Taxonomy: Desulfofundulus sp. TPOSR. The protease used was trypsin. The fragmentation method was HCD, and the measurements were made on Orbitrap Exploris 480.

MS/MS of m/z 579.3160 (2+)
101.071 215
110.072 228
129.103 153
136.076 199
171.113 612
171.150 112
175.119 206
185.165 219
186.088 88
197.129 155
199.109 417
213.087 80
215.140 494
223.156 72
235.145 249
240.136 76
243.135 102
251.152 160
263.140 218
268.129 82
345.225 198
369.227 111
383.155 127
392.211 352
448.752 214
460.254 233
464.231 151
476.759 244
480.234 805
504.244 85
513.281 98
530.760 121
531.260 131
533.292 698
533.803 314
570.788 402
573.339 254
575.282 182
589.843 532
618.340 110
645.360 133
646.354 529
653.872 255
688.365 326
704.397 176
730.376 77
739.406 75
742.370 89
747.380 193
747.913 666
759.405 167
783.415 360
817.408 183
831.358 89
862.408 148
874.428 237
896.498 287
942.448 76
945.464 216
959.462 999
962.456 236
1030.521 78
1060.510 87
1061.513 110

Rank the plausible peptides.
LVQELAEAER
How sure: 99%
Alternative assignments: none found

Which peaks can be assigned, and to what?
101.071 = imm Q; 175.119 = y1; 185.165 = a2; 464.231 = y8-H2O^2; 504.244 = y4; 575.282 = y5; 688.365 = y6; 817.408 = y7; 945.464 = y8

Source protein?
DNA primase (dnaG, A0A1M6A5H1, Desulfofundulus thermosubterraneus), residues 555 to 564.

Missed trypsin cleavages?
No missed cleavages.